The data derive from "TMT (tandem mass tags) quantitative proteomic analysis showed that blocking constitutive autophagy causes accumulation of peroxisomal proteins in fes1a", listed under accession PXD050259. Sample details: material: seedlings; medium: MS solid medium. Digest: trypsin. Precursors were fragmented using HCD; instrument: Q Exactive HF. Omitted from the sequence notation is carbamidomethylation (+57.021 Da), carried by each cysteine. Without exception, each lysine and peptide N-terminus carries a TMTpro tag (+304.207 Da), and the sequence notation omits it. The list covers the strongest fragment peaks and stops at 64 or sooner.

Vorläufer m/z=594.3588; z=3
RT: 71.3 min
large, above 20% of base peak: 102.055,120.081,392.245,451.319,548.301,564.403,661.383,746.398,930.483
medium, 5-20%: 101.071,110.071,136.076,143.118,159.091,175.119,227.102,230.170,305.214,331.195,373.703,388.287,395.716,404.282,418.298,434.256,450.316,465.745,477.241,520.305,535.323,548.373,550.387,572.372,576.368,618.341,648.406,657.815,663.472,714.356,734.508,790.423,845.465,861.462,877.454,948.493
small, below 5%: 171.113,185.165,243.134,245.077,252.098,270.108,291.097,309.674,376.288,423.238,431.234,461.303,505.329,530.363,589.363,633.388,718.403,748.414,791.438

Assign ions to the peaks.
451.319: y1 | 564.403: y2 | 661.383: b3 | 102.055: imm. E | 548.301: b2 | 930.483: b6-H2O | 305.214: whole tag | 790.423: b4 | 734.508: y4 | 948.493: b6 | 663.472: y3 | 434.256: b1 | 520.305: a2 | 861.462: b5 | 633.388: a3

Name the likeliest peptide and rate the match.
ENLEASVAVLK
Probability correct: 99%

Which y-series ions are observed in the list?
y1, y2, y3 and y4.

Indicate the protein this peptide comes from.
At1g70770 (F15H11.2, Q9S791), residues 474 to 484; the same sequence is also encoded elsewhere (other genes: 2).

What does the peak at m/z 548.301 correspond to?
You are looking at b2 at m/z 548.301, which corresponds to the first 2 residues (EN), charge 1+.

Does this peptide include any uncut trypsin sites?
It has none.